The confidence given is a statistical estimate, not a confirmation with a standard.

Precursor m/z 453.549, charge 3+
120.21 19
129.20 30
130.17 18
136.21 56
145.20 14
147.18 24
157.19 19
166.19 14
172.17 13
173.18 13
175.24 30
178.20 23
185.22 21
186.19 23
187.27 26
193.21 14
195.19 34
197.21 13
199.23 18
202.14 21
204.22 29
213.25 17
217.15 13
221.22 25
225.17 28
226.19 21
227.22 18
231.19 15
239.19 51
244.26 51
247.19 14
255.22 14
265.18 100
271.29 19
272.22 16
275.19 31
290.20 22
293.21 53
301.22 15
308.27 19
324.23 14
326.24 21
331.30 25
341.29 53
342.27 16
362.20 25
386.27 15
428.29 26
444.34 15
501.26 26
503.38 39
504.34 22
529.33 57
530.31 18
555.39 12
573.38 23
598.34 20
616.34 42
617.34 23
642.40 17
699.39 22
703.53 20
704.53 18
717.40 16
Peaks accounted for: 129.20 is y(1)-H2O | 147.18 is y(1) | 186.19 is y(2)-H2O | 204.22 is y(2) | 239.19 is b(2) | 265.18 is y(5)^2+ | 324.23 is y(3)-NH3 | 341.29 is y(3) | 386.27 is b(3) | 428.29 is y(4) | 501.26 is b(4) | 529.33 is y(5) | 530.31 is y(5) iso1 | 616.34 is b(5) | 642.40 is y(6) | 699.39 is b(6)-H2O | 717.40 is b(6)
Assignment: HTFDDTLTSHGK
Confidence: 99%
Lower-ranked matches: none close
Chemical formula: C58H87N17O21 | Intensity explained: 35% | Cleavages seen: 10 of 11 | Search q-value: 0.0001 | From protein: Glycine-rich cell wall structural protein 1 isoform X1 (LOC552459, A0A7M7LT60) | Protein positions: 30-41 | Precursor neutral mass: 1357.625 Da | Order taken from the database: H1-T2

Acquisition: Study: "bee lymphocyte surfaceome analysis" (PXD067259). In terms of species, the sample is from Apis mellifera. Conditions of this sample: material: hemocytes; extract: cell-surface tryptic shaving peptides. Peptides were produced with trypsin as the protease. The spectra come from Orbitrap Exploris 240, and fragmentation was by HCD. The fragment scans are low resolution (about ±0.5 m/z).